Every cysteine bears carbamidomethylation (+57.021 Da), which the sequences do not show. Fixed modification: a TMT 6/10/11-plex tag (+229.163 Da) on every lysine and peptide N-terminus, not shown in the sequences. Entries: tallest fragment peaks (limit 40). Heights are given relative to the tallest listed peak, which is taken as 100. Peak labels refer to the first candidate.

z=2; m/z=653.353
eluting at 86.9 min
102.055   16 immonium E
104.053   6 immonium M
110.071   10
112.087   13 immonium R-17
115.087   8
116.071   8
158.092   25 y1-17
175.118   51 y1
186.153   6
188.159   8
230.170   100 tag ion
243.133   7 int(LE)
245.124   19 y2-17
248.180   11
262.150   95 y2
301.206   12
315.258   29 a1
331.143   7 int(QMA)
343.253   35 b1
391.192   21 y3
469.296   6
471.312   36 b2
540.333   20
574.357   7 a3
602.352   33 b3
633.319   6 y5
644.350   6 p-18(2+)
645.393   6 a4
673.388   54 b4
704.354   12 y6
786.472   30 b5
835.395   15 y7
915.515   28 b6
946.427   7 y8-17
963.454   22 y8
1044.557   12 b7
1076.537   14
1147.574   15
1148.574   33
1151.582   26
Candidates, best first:
- LQMALEESR: 99%
Molecular formula: C52[13C]4H97N14[15N]O18S; Calculated monoisotopic mass: 1304.6961 Da; Backbone bonds with an ion: 8 of 8; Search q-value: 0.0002; Species: Mus musculus; Observed mass: 1304.691 Da

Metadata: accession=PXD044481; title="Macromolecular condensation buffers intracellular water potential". Sample species: Mus musculus. The sample: material: primary lung fibroblasts; tmt channels: control, hypoosmotic, hyperosmotic, low temperature, high temperature (duplicates) mixed in one run. The digestion used trypsin. Fragmentation: HCD; instrument: Q Exactive.